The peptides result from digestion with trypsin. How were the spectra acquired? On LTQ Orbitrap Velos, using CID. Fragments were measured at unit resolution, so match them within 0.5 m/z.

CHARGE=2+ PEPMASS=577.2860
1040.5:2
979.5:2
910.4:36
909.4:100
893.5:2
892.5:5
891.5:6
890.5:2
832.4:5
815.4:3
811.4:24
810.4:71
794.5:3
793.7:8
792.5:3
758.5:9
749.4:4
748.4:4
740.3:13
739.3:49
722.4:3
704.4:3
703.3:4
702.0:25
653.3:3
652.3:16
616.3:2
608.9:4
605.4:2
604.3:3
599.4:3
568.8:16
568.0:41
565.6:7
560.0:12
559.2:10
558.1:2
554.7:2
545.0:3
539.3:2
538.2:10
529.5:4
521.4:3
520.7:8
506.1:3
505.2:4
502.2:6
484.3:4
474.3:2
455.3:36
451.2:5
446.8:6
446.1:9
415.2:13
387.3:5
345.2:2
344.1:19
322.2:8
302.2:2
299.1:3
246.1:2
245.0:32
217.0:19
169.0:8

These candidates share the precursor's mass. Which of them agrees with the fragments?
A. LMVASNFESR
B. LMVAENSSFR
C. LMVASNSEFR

(C)

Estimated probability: 99%
Interpreted peaks: [(322.2, "y2"), (451.2, "y3"), (538.2, "y4"), (652.3, "y5"), (739.3, "y6"), (810.4, "y7"), (909.4, "y8"), (455.3, "y8++"), (1040.5, "y9"), (245.0, "b2"), (344.1, "b3"), (415.2, "b4"), (502.2, "b5"), (616.3, "b6"), (703.3, "b7"), (832.4, "b8"), (979.5, "b9"), (722.4, "y6-NH3"), (891.5, "y8-H2O"), (484.3, "b5-H2O"), (599.4, "b6-NH3"), (815.4, "b8-NH3"), (217.0, "a2"), (387.3, "a4"), (568.0, "precursor-H2O++"), (539.3, "y4 iso1"), (653.3, "y5 iso1"), (740.3, "y6 iso1"), (811.4, "y7 iso1"), (910.4, "y8 iso1")]